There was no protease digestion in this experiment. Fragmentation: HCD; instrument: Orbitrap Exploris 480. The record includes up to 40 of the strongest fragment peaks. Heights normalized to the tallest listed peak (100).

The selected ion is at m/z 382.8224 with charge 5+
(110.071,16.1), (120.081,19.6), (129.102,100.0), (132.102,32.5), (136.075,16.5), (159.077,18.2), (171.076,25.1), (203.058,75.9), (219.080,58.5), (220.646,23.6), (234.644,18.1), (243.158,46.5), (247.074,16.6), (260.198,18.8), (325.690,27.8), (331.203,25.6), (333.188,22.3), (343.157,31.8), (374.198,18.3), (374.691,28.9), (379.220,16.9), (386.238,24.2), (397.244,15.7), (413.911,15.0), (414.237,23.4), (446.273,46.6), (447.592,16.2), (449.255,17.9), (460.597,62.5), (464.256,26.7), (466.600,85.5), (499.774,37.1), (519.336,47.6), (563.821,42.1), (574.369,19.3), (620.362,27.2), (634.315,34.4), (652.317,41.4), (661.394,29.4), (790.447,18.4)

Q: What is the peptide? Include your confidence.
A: VKDAVGTLKAHESKLARS (0.99)

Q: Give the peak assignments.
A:
y13 3+ 466.600
y4 446.273
y10 2+ 563.821
y9 2+ 499.774
y6 661.394
y11 2+ 620.362
y8 2+ 464.256
y6 2+ 331.203
a4 386.238
b4 414.237
y3 333.188
y5 574.369
y7 790.447
precursor-H2O 5+ 379.220
y12 3+ 447.592
immonium H 110.071
y11 3+ 413.911

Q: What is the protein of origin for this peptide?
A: Lysine-specific demethylase 3B (KDM3B, Q7LBC6, Homo sapiens), residues 1744 to 1761.

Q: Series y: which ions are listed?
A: y3, y4, y5, y6, y7, y8, y9, y10, y11, y12 and y13.